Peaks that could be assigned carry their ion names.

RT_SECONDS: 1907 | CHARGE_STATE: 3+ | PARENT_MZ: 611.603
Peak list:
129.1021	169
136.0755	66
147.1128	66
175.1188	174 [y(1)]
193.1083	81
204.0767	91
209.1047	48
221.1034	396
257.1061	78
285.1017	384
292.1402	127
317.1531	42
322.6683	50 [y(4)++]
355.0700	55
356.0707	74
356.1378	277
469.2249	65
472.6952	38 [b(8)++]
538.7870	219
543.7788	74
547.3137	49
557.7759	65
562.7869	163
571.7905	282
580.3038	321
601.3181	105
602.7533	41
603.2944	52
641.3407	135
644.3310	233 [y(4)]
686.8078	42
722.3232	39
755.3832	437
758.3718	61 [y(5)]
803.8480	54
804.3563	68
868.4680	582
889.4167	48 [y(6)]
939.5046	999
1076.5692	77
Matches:
- SC(cam)SHTNKEMNPWWR (prob. 0.85)
- another sequence or form (prob. 0.15)
Chemical formula: C78H113N25O23S2
Monoisotopic mass: 1831.7883 Da
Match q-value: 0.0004
Termini: one end was not made by the enzyme

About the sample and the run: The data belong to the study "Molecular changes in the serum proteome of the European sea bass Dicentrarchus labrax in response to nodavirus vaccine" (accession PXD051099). Material from Dicentrarchus labrax was analysed. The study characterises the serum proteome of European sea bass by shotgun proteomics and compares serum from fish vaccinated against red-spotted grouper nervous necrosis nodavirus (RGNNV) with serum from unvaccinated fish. Sample conditions: material: blood serum. The protease used was trypsin. Tandem mass spectra were obtained on Orbitrap Exploris 480.